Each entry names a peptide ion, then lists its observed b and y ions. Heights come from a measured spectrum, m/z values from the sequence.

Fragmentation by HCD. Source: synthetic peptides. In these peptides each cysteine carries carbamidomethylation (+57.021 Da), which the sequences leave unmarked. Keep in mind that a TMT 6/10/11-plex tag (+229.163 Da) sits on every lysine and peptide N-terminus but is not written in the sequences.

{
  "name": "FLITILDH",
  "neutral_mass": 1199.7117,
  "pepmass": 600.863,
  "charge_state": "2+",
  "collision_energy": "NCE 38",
  "mzs": [1045.650, 930.623, 817.539, 704.454, 603.407, 598.320, 497.272, 490.323, 384.188, 377.239, 271.104, 156.077],
  "intensities": [16, 7, 22, 60, 39, 2, 2, 39, 12, 22, 47, 100],
  "annotation": ["b7", "b6", "b5", "b4", "b3", "y5", "y4", "b2", "y3", "b1", "y2", "y1"]
}

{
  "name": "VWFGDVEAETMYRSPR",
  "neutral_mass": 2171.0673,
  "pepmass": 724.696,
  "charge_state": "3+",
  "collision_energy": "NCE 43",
  "mzs": [1062.546, 933.503, 922.425, 834.435, 755.851, 719.408, 669.827, 662.386, 620.293, 555.772, 515.318, 455.732, 405.208, 359.204, 329.239, 272.172, 175.119],
  "intensities": [10, 13, 7, 100, 7, 17, 26, 22, 7, 18, 45, 21, 7, 37, 93, 24, 82],
  "annotation": ["b7", "b6", "y15++", "b5", "y13++", "b4", "y11++", "b3", "y10++", "y9++", "b2", "y7++", "y6++", "y3", "b1", "y2", "y1"]
}

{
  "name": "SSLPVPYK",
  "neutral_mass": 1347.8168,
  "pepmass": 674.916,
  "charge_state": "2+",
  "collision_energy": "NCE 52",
  "mzs": [735.460, 713.440, 636.392, 614.371, 539.339, 517.318, 404.234, 376.276, 317.202],
  "intensities": [1, 1, 27, 6, 15, 43, 100, 27, 62],
  "annotation": ["y4", "b5", "y3", "b4", "y2", "b3", "b2", "y1", "b1"]
}

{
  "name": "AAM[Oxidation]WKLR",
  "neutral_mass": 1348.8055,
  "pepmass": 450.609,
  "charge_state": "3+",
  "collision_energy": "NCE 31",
  "mzs": [588.354, 531.812, 525.310, 519.280, 416.274, 372.244, 323.234, 301.207, 288.203, 175.119],
  "intensities": [69, 61, 6, 18, 14, 27, 6, 17, 7, 100],
  "annotation": ["b6++", "b5++", "y6++", "b3", "y4++", "b2", "y3++", "b1", "y2", "y1"]
}

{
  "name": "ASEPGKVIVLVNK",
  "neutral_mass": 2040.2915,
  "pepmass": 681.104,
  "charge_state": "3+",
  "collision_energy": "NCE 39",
  "mzs": [1525.024, 1370.950, 1339.835, 1240.767, 1127.682, 1028.614, 1013.692, 914.624, 833.519, 801.540, 776.497, 763.016, 726.963, 702.471, 685.979, 671.356, 670.421, 620.887, 614.335, 589.387, 564.345, 517.282, 514.811, 490.319, 388.239, 376.276, 301.207],
  "intensities": [2, 6, 6, 7, 9, 16, 11, 23, 2, 42, 6, 21, 20, 49, 4, 12, 51, 77, 7, 54, 93, 100, 97, 74, 54, 55, 52],
  "annotation": ["y10", "y8", "b9", "b8", "b7", "b6", "y7", "y6", "b12++", "y5", "b11++", "y10++", "b10++", "y4", "y8++", "b5", "b9++", "b8++", "b4", "y3", "b7++", "b3", "b6++", "y2", "b2", "y1", "b1"]
}

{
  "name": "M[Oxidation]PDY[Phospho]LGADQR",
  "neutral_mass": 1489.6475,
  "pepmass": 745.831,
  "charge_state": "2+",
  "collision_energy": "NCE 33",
  "mzs": [1188.485, 1114.456, 1073.458, 1002.421, 945.399, 902.377, 832.315, 659.347, 589.285, 557.732, 546.263, 489.242, 418.204, 377.206, 303.178, 175.119],
  "intensities": [10, 15, 2, 1, 2, 8, 2, 1, 5, 2, 2, 2, 3, 22, 100, 7],
  "annotation": ["b8", "y9", "b7", "b6", "b5", "y7", "b4", "y6", "b3", "y9++", "y5", "y4", "y3", "b1", "y2", "y1"]
}

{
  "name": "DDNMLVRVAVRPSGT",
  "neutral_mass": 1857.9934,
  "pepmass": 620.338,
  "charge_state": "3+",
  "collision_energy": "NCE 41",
  "mzs": [917.460, 818.392, 786.447, 757.909, 749.922, 705.307, 700.396, 687.378, 671.871, 643.374, 622.337, 616.341, 586.818, 577.854, 574.267, 537.284, 521.312, 517.273, 471.778, 460.224, 361.172, 345.197, 264.119, 177.087, 120.066],
  "intensities": [9, 36, 33, 19, 2, 89, 34, 33, 29, 4, 32, 10, 10, 4, 100, 19, 4, 8, 2, 49, 28, 24, 4, 6, 12],
  "annotation": ["b6", "b5", "y8", "y14++", "b11++", "b4", "y13++", "y7", "b10++", "y12++", "b9++", "y6", "b8++", "y11++", "b3", "b7++", "y10++", "y5", "y9++", "b2", "y4", "b1", "y3", "y2", "y1"]
}

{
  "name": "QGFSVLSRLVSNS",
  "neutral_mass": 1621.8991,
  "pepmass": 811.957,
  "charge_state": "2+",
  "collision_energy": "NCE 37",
  "mzs": [1265.685, 1208.663, 1061.595, 974.563, 948.535, 875.495, 861.503, 762.410, 759.435, 748.419, 702.414, 675.378, 658.898, 649.351, 609.364, 562.319, 552.822, 415.250, 358.229, 307.125, 220.093],
  "intensities": [50, 7, 21, 7, 14, 14, 43, 14, 57, 79, 21, 7, 36, 43, 21, 36, 57, 36, 100, 7, 7],
  "annotation": ["y12", "y11", "y10", "y9", "b7", "y8", "b6", "y7", "b12++", "b5", "b11++", "y6", "b10++", "b4", "b9++", "b3", "b8++", "b2", "b1", "y3", "y2"]
}

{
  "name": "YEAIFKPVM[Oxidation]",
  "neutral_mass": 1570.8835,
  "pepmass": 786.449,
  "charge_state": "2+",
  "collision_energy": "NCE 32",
  "mzs": [1210.724, 1179.665, 1050.622, 979.585, 866.501, 853.466, 719.432, 706.397, 703.926, 654.392, 605.865, 593.313, 522.276, 393.234, 362.174, 265.122, 166.053],
  "intensities": [9, 4, 5, 3, 7, 20, 7, 34, 61, 8, 100, 29, 27, 16, 11, 1, 3],
  "annotation": ["b6", "y8", "y7", "y6", "y5", "b5", "y4", "b4", "b8++", "b7++", "b6++", "b3", "b2", "b1", "y3", "y2", "y1"]
}

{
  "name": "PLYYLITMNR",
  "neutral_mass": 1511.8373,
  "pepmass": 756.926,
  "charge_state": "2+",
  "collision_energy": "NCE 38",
  "mzs": [1186.629, 1093.650, 1073.545, 992.602, 910.482, 879.518, 766.434, 747.418, 634.334, 603.370, 537.276, 521.250, 440.307, 420.202, 327.223, 289.162, 175.119],
  "intensities": [15, 23, 43, 35, 43, 100, 90, 30, 20, 64, 8, 19, 60, 12, 5, 12, 70],
  "annotation": ["y9", "b7", "y8", "b6", "y7", "b5", "b4", "y6", "y5", "b3", "y8++", "y4", "b2", "y3", "b1", "y2", "y1"]
}

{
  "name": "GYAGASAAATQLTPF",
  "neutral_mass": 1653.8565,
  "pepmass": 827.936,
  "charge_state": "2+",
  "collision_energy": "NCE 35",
  "mzs": [1392.732, 1291.684, 1178.600, 1050.542, 1006.520, 949.494, 878.457, 807.420, 736.383, 649.351, 578.314, 521.292, 450.255, 364.187, 287.192, 263.139, 166.086],
  "intensities": [5, 8, 17, 15, 4, 33, 47, 39, 27, 20, 8, 9, 7, 8, 3, 100, 4],
  "annotation": ["b13", "b12", "b11", "b10", "y10", "b9", "b8", "b7", "b6", "b5", "b4", "b3", "b2", "y3", "b1", "y2", "y1"]
}

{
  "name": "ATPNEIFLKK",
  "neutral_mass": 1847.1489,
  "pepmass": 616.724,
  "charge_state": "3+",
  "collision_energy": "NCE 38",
  "mzs": [1115.630, 1106.770, 1002.546, 993.686, 855.477, 774.482, 742.393, 736.948, 733.534, 723.958, 675.431, 618.410, 613.351, 553.889, 497.347, 423.812, 402.255, 376.276, 367.270, 301.207],
  "intensities": [8, 8, 8, 25, 17, 33, 50, 17, 21, 100, 4, 12, 21, 33, 33, 12, 71, 54, 8, 54],
  "annotation": ["b8", "y5", "b7", "y4", "b6", "y9++", "b5", "b9++", "y2", "y8++", "y7++", "y6++", "b4", "y5++", "y4++", "y3++", "b2", "y1", "y2++", "b1"]
}

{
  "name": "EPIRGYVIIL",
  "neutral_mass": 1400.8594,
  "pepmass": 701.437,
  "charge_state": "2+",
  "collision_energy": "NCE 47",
  "mzs": [1157.688, 1044.604, 1043.661, 945.536, 833.524, 782.472, 725.451, 579.348, 569.350, 522.806, 473.271, 456.266, 391.740, 359.213, 245.186, 132.102],
  "intensities": [1, 16, 17, 9, 3, 7, 3, 7, 34, 23, 43, 24, 20, 100, 10, 6],
  "annotation": ["b8", "b7", "y9", "b6", "y7", "b5", "b4", "b8++", "b3", "b7++", "b6++", "b2", "b5++", "b1", "y2", "y1"]
}